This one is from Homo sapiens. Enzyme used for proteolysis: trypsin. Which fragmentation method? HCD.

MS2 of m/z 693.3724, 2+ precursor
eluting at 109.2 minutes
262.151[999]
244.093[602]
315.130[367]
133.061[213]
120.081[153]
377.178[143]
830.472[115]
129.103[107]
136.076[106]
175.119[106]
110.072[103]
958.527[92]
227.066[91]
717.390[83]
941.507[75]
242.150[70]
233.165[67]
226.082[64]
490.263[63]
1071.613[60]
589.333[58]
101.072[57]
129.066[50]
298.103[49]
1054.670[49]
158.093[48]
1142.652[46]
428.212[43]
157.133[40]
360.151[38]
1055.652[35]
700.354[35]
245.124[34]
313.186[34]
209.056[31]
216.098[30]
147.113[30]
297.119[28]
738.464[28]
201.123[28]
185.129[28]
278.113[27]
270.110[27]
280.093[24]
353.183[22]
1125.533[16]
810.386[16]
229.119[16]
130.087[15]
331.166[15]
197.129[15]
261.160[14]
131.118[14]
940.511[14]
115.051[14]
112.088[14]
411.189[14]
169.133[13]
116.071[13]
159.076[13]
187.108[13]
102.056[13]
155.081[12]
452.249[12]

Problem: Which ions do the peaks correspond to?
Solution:
101.072: imm. Q
112.088: imm. R-NH3
157.133: internal-AL-CO
158.093: y1-NH3
175.119: y1
185.129: internal-AL
201.123: internal-LN[Deamidated]-CO
216.098: a2
226.082: b2-H2O
227.066: b2-NH3
229.119: internal-LN[Deamidated]
242.150: internal-LQ
244.093: b2
245.124: y2-NH3
262.151: y2
297.119: b3-H2O
298.103: b3-NH3
313.186: internal-QAL
315.130: b3
360.151: y3-NH3
377.178: y3
411.189: b4-NH3
428.212: b4
490.263: y4
589.333: y5
700.354: y6-NH3
717.390: y6
830.472: y7
940.511: y8-H2O
941.507: y8-NH3
958.527: y8
1071.613: y9
1142.652: y10

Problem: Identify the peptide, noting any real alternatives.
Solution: DQALQLQVLN[Deamidated]SR
ID confidence: 0.99

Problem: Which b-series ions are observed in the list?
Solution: b2, b3 and b4.

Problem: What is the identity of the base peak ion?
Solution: The ion observed at m/z 262.151 is y2. It represents the last 2 residues (SR), charge 1+.

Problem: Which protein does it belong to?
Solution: Multimerin-1 (MMRN1, Q13201), residues 891 to 902.

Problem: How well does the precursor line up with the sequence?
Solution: The m/z calculates to 693.3728, so the error is -0.6 ppm.